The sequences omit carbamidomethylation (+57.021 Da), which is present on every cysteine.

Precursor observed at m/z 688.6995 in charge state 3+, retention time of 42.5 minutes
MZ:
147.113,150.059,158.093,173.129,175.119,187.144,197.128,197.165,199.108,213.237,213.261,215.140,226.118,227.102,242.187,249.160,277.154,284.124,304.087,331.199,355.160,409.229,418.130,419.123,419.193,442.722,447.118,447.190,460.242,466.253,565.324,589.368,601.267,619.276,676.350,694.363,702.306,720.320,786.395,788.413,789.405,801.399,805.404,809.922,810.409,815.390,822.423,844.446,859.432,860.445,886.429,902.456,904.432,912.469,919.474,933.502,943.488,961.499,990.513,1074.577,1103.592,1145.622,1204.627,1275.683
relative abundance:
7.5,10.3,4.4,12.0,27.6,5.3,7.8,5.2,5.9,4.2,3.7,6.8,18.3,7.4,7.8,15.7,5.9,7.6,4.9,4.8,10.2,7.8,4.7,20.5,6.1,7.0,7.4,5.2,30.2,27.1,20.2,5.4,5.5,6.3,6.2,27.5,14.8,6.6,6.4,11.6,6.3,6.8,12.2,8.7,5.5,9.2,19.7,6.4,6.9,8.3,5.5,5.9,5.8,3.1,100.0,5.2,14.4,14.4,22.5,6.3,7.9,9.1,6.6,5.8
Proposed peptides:
1. KIPEGYTATLAPQEVGPHR (99%)
PTMs: none
Calculated mass: 2063.0800 Da
Mass error: -1.6 ppm
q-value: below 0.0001
Source protein: Uncharacterized protein (DPMN_118122, A0A9D4JN80)
Location: 2250-2268
Species: Dreissena polymorpha
Residues whose order the peaks leave open: K1-I2, P3-T7, P17-H18
Explained peaks:
y1-NH3+	158.093
y1+	175.119
int TL-CO	187.144
int TL-H2O	197.128
int PE-CO	199.108
int TL	215.140
int PQ	226.118
int PE	227.102
b2+	242.187
int PEG	284.124
int PQE	355.160
y3+	409.229
int PEGY	447.190
y8++	460.242
y4+	466.253
y5+	565.324
int PEGYTA	619.276
y6-H2O+	676.350
y6+	694.363
b7+	789.405
y7-NH3+	805.404
y7+	822.423
b8+	860.445
y8-NH3+	902.456
y8+	919.474
a9+	933.502
b9-H2O+	943.488
b9+	961.499
y9+	990.513
b10+	1074.577
y10+	1103.592
b11+	1145.622
y12+	1275.683

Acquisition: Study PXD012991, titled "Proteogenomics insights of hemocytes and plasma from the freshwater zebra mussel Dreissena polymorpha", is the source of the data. The sample was prepared from Dreissena polymorpha. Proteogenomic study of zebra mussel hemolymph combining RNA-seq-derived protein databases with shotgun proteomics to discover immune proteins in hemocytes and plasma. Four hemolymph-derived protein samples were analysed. Enzymatic digestion was performed using trypsin. Data were collected on Q Exactive.